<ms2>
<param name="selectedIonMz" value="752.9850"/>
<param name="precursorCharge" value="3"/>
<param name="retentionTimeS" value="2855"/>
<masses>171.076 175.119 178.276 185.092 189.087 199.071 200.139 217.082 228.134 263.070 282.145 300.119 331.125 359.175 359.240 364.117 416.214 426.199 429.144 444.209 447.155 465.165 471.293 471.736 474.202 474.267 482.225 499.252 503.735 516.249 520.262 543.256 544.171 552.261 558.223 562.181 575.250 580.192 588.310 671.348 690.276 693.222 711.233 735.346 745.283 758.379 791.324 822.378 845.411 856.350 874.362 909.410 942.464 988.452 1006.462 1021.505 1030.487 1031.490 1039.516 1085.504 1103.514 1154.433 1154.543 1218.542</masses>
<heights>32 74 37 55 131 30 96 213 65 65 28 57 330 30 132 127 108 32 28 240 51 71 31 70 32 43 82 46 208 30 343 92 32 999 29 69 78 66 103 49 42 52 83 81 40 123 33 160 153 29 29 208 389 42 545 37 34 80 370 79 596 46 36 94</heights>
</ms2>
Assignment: SENLMDTTM(ox)DPPSSM(ox)NDALR
Est. probability: 0.99
Not ruled out: -
Elemental formula: C88H145N25O38S3; Theoretical neutral mass: 2255.9344 Da; Precursor mass error: -0.6 ppm; Share of listed intensity explained: 88%; Backbone bonds with an ion: 16 of 19; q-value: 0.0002; From protein: DNA replication licensing factor MCM7 (MCM7, P38132); Measured neutral mass: 2255.933 Da; Order not fixed by the main ion series: S1-E2, T8-M9, A18-L19
Annotation: y1 = 175.119, int. PS = 185.092, a2 = 189.087, b2-H2O = 199.071, int. NL-CO = 200.139, b2 = 217.082, int. NL = 228.134, int. M(ox)D = 263.070, int. PPS = 282.145, b3 = 331.125, y6-H2O 2+ = 359.175, y3 = 359.240, int. TM(ox)D = 364.117, a4 = 416.214, b4-H2O = 426.199, b4 = 444.209, int. DTTM(ox) = 465.165, y9-CH4SO 2+ = 471.736, int. NLMD = 474.202, y4 = 474.267, y9 2+ = 503.735, y10-CH4SO 2+ = 520.262, y10-H2O 2+ = 543.256, y10 2+ = 552.261, b5-NH3 = 558.223, b5 = 575.250, y5 = 588.310, y6-CH4SO = 671.348, b6 = 690.276, y6 = 735.346, y7-CH4SO = 758.379, b7 = 791.324, y7 = 822.378, y8-CH4SO = 845.411, b8-H2O = 874.362, y8 = 909.410, y9-CH4SO = 942.464, y9-H2O = 988.452, y9 = 1006.462, y10-CH4SO = 1039.516, y10-H2O = 1085.504, y10 = 1103.514, b10 = 1154.433, y11-CH4SO = 1154.543, y11 = 1218.542

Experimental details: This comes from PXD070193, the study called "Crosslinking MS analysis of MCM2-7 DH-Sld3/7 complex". The sample analysed here came from Saccharomyces cerevisiae. Sample conditions: run type: fraction series; material: purified MCM2-7 double hexamer-Sld3/Sld7 protein complex; treatment: BS3 crosslinking; dose: 5 mM BS3; extract: tryptic peptides, size exclusion enriched crosslinked peptides; fraction: SEC fraction 10. Peptides were produced with trypsin as the protease. The measurements were made on Orbitrap Fusion Lumos.